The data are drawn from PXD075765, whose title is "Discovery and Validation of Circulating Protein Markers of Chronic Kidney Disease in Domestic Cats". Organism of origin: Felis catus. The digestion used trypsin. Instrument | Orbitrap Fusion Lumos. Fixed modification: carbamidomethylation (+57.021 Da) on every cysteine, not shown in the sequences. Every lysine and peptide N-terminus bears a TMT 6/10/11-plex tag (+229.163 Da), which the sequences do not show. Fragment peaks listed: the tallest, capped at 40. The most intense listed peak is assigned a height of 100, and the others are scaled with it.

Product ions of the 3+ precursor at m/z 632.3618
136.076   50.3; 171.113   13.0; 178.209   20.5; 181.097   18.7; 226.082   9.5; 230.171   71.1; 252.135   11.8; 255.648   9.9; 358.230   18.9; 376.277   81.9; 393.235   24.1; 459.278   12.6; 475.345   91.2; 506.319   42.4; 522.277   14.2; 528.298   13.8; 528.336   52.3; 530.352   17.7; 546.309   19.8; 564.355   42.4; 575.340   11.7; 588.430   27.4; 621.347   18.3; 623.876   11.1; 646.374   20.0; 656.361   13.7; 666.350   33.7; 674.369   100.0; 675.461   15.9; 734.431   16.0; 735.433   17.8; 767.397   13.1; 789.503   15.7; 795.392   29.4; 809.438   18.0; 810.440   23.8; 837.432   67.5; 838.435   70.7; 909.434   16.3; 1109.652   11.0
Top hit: QTSQYPTANSLVK
How sure: near certain, 99%
Formula: C78[13C]8H141N19[15N]2O26
Matched intensity: 60%
Protein's organism: Felis catus
Neutral mass: 1894.064 Da
Fragment assignments: 376.277: y1, 475.345: y2, 588.430: y3, 675.461: y4, 789.503: y5, 358.230: b1, 459.278: b2, 546.309: b3, 674.369: b4, 837.432: b5, 528.298: b3-H2O, 656.361: b4-H2O, 646.374: a4, 809.438: a5, 136.076: imm(Y), 230.171: intact tag, 838.435: b5 13C